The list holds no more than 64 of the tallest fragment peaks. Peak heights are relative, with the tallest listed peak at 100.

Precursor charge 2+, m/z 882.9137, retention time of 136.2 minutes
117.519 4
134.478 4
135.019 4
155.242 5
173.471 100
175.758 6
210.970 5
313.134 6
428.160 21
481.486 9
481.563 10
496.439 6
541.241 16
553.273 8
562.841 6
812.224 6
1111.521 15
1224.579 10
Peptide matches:
1. [Formyl]-FHDLLSQLDDQYSR | toss-up
Fragment annotation:
y4 553.27
y9 1111.52
y10 1224.58
b2 313.13
b3 428.16
b4 541.24

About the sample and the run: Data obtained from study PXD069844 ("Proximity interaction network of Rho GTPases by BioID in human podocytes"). Taxon: Homo sapiens. Recorded for this sample: material: immortalized podocytes, streptavidin pulldown. Digested with trypsin. Spectra were acquired on Orbitrap Fusion.